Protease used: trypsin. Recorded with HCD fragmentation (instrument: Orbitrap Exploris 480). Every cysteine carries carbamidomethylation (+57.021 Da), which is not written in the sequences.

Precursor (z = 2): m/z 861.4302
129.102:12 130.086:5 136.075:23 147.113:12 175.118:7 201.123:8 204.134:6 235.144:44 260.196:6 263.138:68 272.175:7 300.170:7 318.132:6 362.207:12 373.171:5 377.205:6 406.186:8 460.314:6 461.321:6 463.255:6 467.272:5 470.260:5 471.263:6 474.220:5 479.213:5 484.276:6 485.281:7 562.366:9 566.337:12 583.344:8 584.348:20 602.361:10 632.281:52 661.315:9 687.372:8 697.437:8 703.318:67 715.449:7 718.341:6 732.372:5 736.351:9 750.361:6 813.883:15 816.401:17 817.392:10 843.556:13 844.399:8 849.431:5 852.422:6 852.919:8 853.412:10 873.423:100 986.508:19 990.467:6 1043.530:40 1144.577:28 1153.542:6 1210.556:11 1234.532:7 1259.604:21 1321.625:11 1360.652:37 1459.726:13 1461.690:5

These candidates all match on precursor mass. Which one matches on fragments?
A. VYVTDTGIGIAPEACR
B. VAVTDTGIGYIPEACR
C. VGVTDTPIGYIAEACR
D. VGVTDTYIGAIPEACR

VYVTDTGIGIAPEACR, choice A.

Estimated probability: 0.99
Annotated peaks: y1 at 175.118; y3 at 406.186; y5 at 632.281; y6 at 703.318; y7 at 816.401; y8 at 873.423; y9 at 986.508; y10 at 1043.530; y11 at 1144.577; y12 at 1259.604; y13 at 1360.652; y14 at 1459.726; b2 at 263.138; b3 at 362.207; b4 at 463.255; b7 at 736.351; b8 at 849.431; b6-H2O at 661.315; b7-H2O at 718.341; a2 at 235.144; prec-H2O++ at 852.422; prec-NH3++ at 852.919; internal-VT at 201.123; internal-YVTD at 479.213; imm(Y) at 136.075